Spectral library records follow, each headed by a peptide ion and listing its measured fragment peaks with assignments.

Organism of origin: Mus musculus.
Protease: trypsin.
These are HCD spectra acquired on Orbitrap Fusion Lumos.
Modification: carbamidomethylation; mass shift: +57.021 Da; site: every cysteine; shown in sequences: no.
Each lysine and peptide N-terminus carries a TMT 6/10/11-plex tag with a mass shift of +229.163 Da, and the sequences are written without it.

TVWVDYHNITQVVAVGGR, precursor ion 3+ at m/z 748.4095
[120.081, 9]
[122.194, 3]
[136.075, 12] = imm. Y
[136.408, 3]
[143.460, 3]
[144.350, 3]
[149.672, 3]
[152.432, 4]
[175.119, 5] = y1
[178.203, 100]
[210.890, 4]
[230.082, 4]
[230.170, 11] = cleaved tag
[235.918, 4]
[331.218, 8] = b1
[338.690, 11]
[348.052, 5]
[352.688, 27]
[376.276, 16]
[405.686, 4]
[430.286, 8] = b2
[433.797, 5]
[438.266, 6]
[484.968, 5]
[511.274, 10]
[515.244, 5]
[519.267, 7]
[565.797, 7] = b7^2+
[567.309, 7]
[578.515, 6]
[590.034, 4]
[615.342, 6]
[616.367, 5] = b3
[622.817, 8] = b8^2+
[623.318, 9] = b8^2+ iso1
[635.840, 4]
[658.410, 5]
[704.370, 7]
[724.571, 5]
[778.472, 5]
[785.462, 8] = y8
[790.496, 5]
[830.461, 42] = b5
[877.457, 5]
[886.510, 13] = y9
[887.514, 16]
[992.454, 6]
[993.525, 20] = b6
[999.419, 6]
[1113.637, 15] = y11
[1114.641, 15] = y11 iso1
[1427.665, 6]
[1819.616, 5]
[1940.274, 5]
Certainty: firm

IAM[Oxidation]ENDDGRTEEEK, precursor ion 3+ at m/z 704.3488
[178.199, 1]
[178.205, 2]
[230.170, 16] = cleaved tag
[315.259, 8] = a1
[343.254, 8] = b1
[376.276, 5] = y1
[414.291, 5] = b2
[497.328, 2] = b3-CH4SO
[505.318, 5] = y2
[539.291, 23] = y7^2+
[592.799, 1]
[596.804, 8] = y8^2+
[597.306, 10] = y8^2+ iso1
[626.371, 2] = b4-CH4SO
[634.361, 6] = y3
[635.664, 2]
[654.672, 14]
[659.671, 2]
[677.347, 4]
[681.825, 2]
[683.016, 5] = prec-CH4SO^3+
[683.351, 100]
[698.679, 1] = prec-NH3^3+
[699.676, 4]
[711.841, 3]
[720.316, 1]
[745.392, 1] = y4-H2O
[763.403, 3] = y4
[767.356, 1]
[776.362, 3]
[802.874, 2]
[817.880, 3]
[822.890, 1]
[836.888, 2]
[839.384, 1]
[845.893, 4]
[852.897, 3]
[853.398, 12]
[855.440, 6] = b6-CH4SO
[864.450, 5] = y5
[877.890, 1]
[909.940, 5]
[919.443, 2] = b6
[920.444, 2]
[922.455, 2]
[923.456, 3]
[936.451, 1]
[936.948, 3]
[938.453, 4]
[945.458, 10]
[945.958, 14]
[946.963, 15]
[947.462, 23]
[970.466, 11] = b7-CH4SO
[977.957, 2]
[978.962, 2]
[979.461, 3]
[1034.465, 2] = b7
[1035.469, 3] = b7 iso1
[1038.485, 1]
[1550.670, 1]
[1733.780, 2]
[1737.802, 2]
[1739.798, 2]
Certainty: firm

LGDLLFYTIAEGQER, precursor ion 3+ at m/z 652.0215
[120.081, 40] = imm. F
[136.076, 32] = imm. Y
[158.092, 2] = y1-NH3
[169.061, 2]
[175.119, 11] = y1
[178.198, 2]
[178.205, 5]
[186.087, 2] = GQ internal
[187.144, 7] = TI-CO internal
[192.102, 2]
[201.087, 3] = AE internal
[215.139, 2] = TI internal
[230.081, 3]
[230.170, 4] = cleaved tag
[237.123, 3] = YT-CO internal
[247.108, 5] = YT-H2O internal
[258.108, 2] = QE internal
[265.118, 4] = YT internal
[269.124, 3]
[283.144, 4] = FY-CO internal
[287.135, 3] = y2-NH3
[297.119, 2] = EGQ-H2O internal
[304.161, 2] = y2
[311.139, 2] = FY internal
[315.130, 2] = EGQ internal
[315.259, 1] = a1
[343.254, 4] = b1
[394.176, 6]
[400.276, 2] = b2
[432.220, 2] = y3
[455.188, 3]
[472.215, 4] = y4-NH3
[489.241, 30] = y4
[515.303, 59] = b3
[576.828, 1]
[600.273, 3] = y5-H2O
[600.391, 4] = a4
[601.258, 2] = y5-NH3
[618.284, 22] = y5
[628.386, 70] = b4
[654.284, 2]
[672.295, 3] = y6-NH3
[689.321, 64] = y6
[713.475, 15] = a5
[740.470, 2]
[741.470, 100] = b5
[784.394, 1] = y7-H2O
[802.405, 27] = y7
[844.548, 1]
[859.426, 3]
[860.543, 13] = a6
[885.442, 2] = y8-H2O
[888.538, 53] = b6
[903.452, 29] = y8
[913.437, 1]
[1023.606, 3] = a7
[1048.504, 5] = y9-H2O
[1051.600, 8] = b7
[1066.515, 16] = y9
[1108.624, 1]
[1134.638, 16] = b8-H2O
[1152.649, 3] = b8
[1195.572, 3] = y10-H2O
[1213.583, 5] = y10
Certainty: firm

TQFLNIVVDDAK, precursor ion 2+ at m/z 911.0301
[120.081, 24] = imm. F
[136.076, 30]
[141.102, 12]
[154.123, 24]
[159.091, 9]
[169.097, 19]
[169.134, 23]
[171.149, 31]
[173.149, 9]
[175.119, 13]
[178.199, 74]
[178.206, 73]
[197.128, 16]
[201.123, 16]
[211.144, 12]
[223.155, 12]
[227.175, 9]
[229.118, 9]
[230.170, 92] = cleaved tag
[247.129, 17]
[249.160, 10]
[251.150, 12]
[263.139, 16]
[287.192, 9]
[298.140, 22]
[299.197, 11]
[310.140, 9]
[318.166, 10]
[331.219, 8] = b1
[341.243, 9]
[343.254, 12]
[345.177, 13]
[365.218, 10]
[373.172, 11]
[376.187, 9]
[376.276, 100] = y1
[423.151, 26]
[426.198, 13]
[440.215, 9]
[447.313, 26] = y2
[458.224, 13]
[459.278, 9] = b2
[473.329, 11]
[489.360, 26]
[491.213, 15]
[508.240, 16]
[536.236, 10]
[578.350, 11] = a3
[606.346, 21] = b3
[633.373, 12]
[660.426, 14]
[689.477, 10]
[691.433, 8] = a4
[719.427, 17] = b4
[743.370, 9]
[760.513, 35]
[833.472, 26] = b5
[873.596, 13]
[874.599, 15]
[875.502, 12] = y6
[946.553, 14] = b6
[1102.634, 10] = y8
[1421.713, 11]
[1663.850, 9]
Certainty: firm